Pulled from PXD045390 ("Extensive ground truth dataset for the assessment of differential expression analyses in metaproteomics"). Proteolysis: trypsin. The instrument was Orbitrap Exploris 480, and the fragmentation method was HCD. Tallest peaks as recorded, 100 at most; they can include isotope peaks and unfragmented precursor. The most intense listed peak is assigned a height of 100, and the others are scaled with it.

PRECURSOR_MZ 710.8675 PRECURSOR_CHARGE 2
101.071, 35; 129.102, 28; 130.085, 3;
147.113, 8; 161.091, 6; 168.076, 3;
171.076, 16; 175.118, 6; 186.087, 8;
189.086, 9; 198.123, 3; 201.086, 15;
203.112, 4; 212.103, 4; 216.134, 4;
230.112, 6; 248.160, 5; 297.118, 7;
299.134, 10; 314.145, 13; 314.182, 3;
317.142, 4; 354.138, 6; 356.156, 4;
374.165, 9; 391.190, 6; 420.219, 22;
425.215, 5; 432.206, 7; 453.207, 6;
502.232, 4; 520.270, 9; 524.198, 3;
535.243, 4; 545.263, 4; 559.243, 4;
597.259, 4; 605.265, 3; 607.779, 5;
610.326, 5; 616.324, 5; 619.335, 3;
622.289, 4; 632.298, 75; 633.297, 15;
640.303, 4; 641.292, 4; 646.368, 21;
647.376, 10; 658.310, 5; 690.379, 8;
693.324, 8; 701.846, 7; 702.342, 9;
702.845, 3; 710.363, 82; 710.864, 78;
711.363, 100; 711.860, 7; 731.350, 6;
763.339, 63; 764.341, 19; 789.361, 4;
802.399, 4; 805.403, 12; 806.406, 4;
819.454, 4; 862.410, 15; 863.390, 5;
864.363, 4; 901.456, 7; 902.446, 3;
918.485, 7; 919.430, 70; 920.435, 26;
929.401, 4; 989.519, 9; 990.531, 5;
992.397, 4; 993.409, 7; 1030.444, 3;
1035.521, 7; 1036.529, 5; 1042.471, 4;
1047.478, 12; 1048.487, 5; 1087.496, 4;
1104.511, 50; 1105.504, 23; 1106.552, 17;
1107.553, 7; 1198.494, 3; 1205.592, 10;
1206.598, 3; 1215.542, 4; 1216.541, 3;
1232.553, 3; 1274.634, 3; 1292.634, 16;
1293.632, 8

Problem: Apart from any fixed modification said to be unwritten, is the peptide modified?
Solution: None.

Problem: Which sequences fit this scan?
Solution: KSTDALDAVGNTTK [99%]

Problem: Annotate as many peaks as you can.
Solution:
147.113  y1 +K
248.160  y2 +T
520.270  y5 +GNT
619.335  y6 +V
690.379  y7 +A
805.403  y8 +D
918.485  y9 +L
989.519  y10 +A
1205.592  y12 +TD
1292.634  y13 +S
216.134  b2 +KS
432.206  b4 +TD
616.324  b6 +AL
731.350  b7 +D
802.399  b8 +A
901.456  b9 +V
1274.634  b13
129.102  y1-H2O
130.085  y1-NH3
198.123  b2-H2O
701.846  parent-H2O(2+)
702.342  parent-NH3(2+)
710.864  parent(2+)
702.845  parent-NH3(2+)+i
711.363  parent(2+)+i
711.860  parent(2+)+2i
806.406  y8+i
990.531  y10+i
1206.598  y12+i
1293.632  y13+i
Likely interfering peptide: STQGQGVMPDGTSR, charge 2, m/z 710.83; its peaks: y1 175.118, b2 189.086, b3 317.142, b4 374.165, y4 420.219, y5 535.243, b6 559.243, y6 632.298, b7 658.310, y7 763.339, y9 919.430, y10 1047.478, y11 1104.511